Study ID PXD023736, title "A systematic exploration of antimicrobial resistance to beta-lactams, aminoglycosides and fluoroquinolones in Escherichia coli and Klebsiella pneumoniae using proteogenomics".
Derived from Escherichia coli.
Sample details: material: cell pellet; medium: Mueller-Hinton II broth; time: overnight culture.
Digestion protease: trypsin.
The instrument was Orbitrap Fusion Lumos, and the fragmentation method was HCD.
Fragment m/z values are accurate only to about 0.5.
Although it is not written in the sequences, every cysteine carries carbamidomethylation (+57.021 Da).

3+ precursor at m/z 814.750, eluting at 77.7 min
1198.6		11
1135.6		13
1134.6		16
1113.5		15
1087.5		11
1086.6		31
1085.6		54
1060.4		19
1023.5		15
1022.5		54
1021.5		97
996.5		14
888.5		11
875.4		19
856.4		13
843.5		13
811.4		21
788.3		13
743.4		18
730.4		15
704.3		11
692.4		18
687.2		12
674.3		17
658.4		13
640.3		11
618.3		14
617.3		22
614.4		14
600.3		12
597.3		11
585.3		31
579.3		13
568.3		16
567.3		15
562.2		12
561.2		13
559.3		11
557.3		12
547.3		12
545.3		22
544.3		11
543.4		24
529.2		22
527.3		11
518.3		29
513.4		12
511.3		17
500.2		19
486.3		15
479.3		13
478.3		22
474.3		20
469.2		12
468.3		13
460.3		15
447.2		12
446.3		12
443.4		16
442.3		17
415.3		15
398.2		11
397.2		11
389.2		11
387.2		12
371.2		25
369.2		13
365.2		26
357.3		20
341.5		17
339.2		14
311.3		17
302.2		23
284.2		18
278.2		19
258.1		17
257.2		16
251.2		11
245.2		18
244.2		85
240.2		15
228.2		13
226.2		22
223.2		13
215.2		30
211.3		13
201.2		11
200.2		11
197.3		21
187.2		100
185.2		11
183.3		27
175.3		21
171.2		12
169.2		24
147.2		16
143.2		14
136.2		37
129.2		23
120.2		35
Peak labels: y5 (788.3); y6 (875.4); y8 (1085.6); y9 (1198.6); b3 (257.2); b7 (585.3); b20(2+) (996.5); b22(2+) (1134.6); b3-NH3 (240.2); b4-NH3 (339.2); b7-H2O (567.3); b7-NH3 (568.3); b9-H2O (811.4); imm F (120.2); imm Y (136.2); y8 M+1 (1086.6)
Top candidate: QGAVSAAPFGSASILPISW(kyn)M(ox)YIR
Certainty: 0.40